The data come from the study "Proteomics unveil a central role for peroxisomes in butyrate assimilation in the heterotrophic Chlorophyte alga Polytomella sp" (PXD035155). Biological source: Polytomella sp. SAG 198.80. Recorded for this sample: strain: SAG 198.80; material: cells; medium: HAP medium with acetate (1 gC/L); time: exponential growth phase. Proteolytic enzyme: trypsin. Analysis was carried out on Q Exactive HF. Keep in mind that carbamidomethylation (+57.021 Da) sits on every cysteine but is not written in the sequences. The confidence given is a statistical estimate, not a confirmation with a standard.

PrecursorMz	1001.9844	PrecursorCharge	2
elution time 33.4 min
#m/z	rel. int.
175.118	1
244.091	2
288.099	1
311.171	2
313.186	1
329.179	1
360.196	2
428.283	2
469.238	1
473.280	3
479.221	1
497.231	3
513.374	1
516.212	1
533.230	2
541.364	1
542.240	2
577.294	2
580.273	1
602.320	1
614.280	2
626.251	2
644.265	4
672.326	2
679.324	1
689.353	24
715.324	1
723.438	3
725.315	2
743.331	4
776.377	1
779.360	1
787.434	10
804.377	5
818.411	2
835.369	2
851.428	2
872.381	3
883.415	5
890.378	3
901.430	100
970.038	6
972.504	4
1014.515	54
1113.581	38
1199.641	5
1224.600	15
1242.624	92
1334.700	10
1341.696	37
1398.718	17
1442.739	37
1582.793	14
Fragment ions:
175.118: y1
360.196: y3
473.280: y4
602.320: y5
689.353: y6
804.377: y7
901.430: y8
1014.515: y9
1113.581: y10
1242.624: y11
1341.696: y12
1442.739: y13
244.091: b3
890.378: b9
672.326: y6-NH3
883.415: y8-H2O
1582.793: y15-CH4SO
497.231: b6-CH4SO
644.265: b7-H2O
743.331: b8-H2O
872.381: b9-H2O
542.240: internal PDSEI
Peptide candidates:
1. ADGLGM(ox)TVEVLPDSEIANR | very strong
Modified residues: oxidation on M6 | Chemical formula: C83H139N23O32S | Mass error: -6.7 ppm | Explained intensity: 81% | From protein: Glycine cleavage system P-protein N-terminal domain-containing protein (PPAR00522_LOCUS19934, A0A7S0VS26) | Observed mass: 2001.954 Da | Order not fixed by the main ion series: A1-G3, L4-M6, A17-N18